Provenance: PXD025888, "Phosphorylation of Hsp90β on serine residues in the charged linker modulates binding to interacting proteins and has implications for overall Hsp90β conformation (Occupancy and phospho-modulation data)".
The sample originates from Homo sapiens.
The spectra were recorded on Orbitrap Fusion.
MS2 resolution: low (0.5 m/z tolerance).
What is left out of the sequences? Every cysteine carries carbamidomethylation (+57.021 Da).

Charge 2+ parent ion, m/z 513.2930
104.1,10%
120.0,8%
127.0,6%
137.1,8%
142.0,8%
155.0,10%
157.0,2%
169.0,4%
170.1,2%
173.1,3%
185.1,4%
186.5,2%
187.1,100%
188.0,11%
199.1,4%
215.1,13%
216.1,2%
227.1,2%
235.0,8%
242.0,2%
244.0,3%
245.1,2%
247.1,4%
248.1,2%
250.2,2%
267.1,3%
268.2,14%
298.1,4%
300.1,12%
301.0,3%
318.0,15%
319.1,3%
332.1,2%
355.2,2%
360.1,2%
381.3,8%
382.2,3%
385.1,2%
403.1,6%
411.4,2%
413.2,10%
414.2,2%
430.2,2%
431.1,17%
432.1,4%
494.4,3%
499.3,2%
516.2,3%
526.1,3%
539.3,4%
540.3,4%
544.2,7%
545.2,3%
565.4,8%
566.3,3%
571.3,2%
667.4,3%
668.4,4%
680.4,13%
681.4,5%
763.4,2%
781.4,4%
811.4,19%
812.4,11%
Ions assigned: {"Imm-M": 104.1, "y1-H2O": 137.1, "y1": 155.0, "a2": 187.1, "b2": 215.1, "y2-H2O": 250.2, "y2": 268.2, "a3": 318.0, "y3": 381.3, "y3 iso1": 382.2, "y4": 494.4, "y5": 565.4, "y5 iso1": 566.3, "y6": 680.4, "y6 iso1": 681.4, "y7": 811.4, "y7 iso1": 812.4}
Sequence: DVMDALILK[+8.0142]
Estimated confidence: 0.99
Alternative assignments: -
PTMs: a heavy SILAC label on K9
Chemical formula: C39[13C]6H80N8[15N]2O14S
Calculated monoisotopic mass: 1024.5718 Da
Precursor mass error: -0.4 ppm
Matched intensity: 56%
Backbone bonds with an ion: 7 of 8
Protein: Leucine-rich repeat-containing protein 47 (LRRC47, Q8N1G4)
Residues: 494-502
Protein's organism: Homo sapiens